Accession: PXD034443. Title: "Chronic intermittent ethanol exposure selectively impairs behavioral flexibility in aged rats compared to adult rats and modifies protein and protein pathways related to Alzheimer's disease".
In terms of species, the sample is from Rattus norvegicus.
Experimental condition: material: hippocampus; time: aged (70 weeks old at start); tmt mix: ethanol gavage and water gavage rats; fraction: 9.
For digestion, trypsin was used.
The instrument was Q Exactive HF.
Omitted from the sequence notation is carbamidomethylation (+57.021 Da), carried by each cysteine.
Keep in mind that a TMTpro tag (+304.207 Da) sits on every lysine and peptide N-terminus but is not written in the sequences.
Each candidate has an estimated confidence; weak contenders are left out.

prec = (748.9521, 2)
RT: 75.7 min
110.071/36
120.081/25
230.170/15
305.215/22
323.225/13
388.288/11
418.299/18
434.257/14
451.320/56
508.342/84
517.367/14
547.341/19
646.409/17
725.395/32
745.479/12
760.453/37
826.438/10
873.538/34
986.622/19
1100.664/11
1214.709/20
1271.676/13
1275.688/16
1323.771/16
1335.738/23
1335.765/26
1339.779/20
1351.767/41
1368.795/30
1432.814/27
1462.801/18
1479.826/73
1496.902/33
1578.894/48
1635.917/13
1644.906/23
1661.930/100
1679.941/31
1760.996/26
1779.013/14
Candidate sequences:
- LVVEWDK [0.90]
Molecular formula: C58[13C]14H115N11[15N]4O18
Monoisotopic mass: 1495.8896 Da
Matched intensity: 14%
Cleavages seen: 4 of 6
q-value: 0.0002
Taxon: Rattus norvegicus
Measured neutral mass: 1495.890 Da
Fragment annotation:
110.071/36 unknown
120.081/25 unknown
230.170/15 unknown
305.215/22 tag ion
323.225/13 unknown
388.288/11 unknown
418.299/18 b(1)
434.257/14 unknown
451.320/56 y(1)
508.342/84 unknown
517.367/14 b(2)
547.341/19 unknown
646.409/17 unknown
725.395/32 unknown
745.479/12 b(4)
760.453/37 unknown
826.438/10 unknown
873.538/34 unknown
986.622/19 unknown
1100.664/11 unknown
1214.709/20 unknown
1271.676/13 unknown
1275.688/16 unknown
1323.771/16 unknown
1335.738/23 unknown
1335.765/26 unknown
1339.779/20 unknown
1351.767/41 unknown
1368.795/30 unknown
1432.814/27 unknown
1462.801/18 unknown
1479.826/73 unknown
1496.902/33 precursor
1578.894/48 unknown
1635.917/13 unknown
1644.906/23 unknown
1661.930/100 unknown
1679.941/31 unknown
1760.996/26 unknown
1779.013/14 unknown
Further peaks fit a co-eluting peptide: ELVNLINNHQVTVISGETGCGK (4+, m/z 748.41): y(2) 508.342, b(2) 547.341, b(3) 646.409, y(4) 725.395, b(4) 760.453, y(5) 826.438, b(5) 873.538, b(6) 986.622, b(7) 1100.664, b(8) 1214.709, b(9) 1351.767, b(10) 1479.826, b(11) 1578.894, b(12) 1679.941, b(13) 1779.013